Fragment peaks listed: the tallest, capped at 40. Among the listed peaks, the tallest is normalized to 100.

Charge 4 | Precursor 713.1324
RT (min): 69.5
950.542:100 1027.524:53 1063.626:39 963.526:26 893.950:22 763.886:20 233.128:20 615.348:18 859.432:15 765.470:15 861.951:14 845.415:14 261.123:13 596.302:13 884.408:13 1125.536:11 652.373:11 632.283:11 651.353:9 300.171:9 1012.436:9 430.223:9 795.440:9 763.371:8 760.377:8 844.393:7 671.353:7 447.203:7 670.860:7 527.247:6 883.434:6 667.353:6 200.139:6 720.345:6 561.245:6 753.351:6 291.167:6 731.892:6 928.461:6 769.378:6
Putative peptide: GQLGRPILDIPYWNAKPAPM(ox)PNIGSK - very likely, 90%
Modifications: oxidation on M20
Elemental formula: C130H205N35O35S
Cleavages seen: 9 of 25
Protein match: E3 ubiquitin-protein ligase MYCBP2 (Mycbp2, Q7TPH6)
Location: 1021-1046
Observed mass: 2848.500 Da
Residues the ladder does not order: G1-D9, N14-K16, P17-A18, P19-M20, P21-I23, G24-K26
Ion assignments:
950.542:100 [b9] 1027.524:53 [y10] 1063.626:39 [b10] 963.526:26 [y10-CH4SO] 893.950:22 [y16 2+] 763.886:20 [y14 2+] 233.128:20 [int(PY-CO)] 615.348:18 [y6] 859.432:15 [y8] 765.470:15 [unassigned] 861.951:14 [y16-CH4SO 2+] 845.415:14 [y15 2+] 261.123:13 [int(PY)] 596.302:13 [y16 3+] 884.408:13 [unassigned] 1125.536:11 [unassigned] 652.373:11 [unassigned] 632.283:11 [int(PYWNA)] 651.353:9 [unassigned] 300.171:9 [unassigned] 1012.436:9 [unassigned] 430.223:9 [y8 2+] 795.440:9 [y8-CH4SO] 763.371:8 [unassigned] 760.377:8 [int(PYWNAK)] 844.393:7 [unassigned] 671.353:7 [unassigned] 447.203:7 [int(PYW)] 670.860:7 [y13 2+] 527.247:6 [unassigned] 883.434:6 [unassigned] 667.353:6 [unassigned] 200.139:6 [int(AK)] 720.345:6 [unassigned] 561.245:6 [int(PYWN)] 753.351:6 [unassigned] 291.167:6 [y3] 731.892:6 [y14-CH4SO 2+] 928.461:6 [unassigned] 769.378:6 [unassigned]

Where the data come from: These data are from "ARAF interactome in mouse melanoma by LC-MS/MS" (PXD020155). The sample material stems from Mus musculus. The proteins had been digested by trypsin. Mass spectrometer Q Exactive HF-X, fragmentation HCD.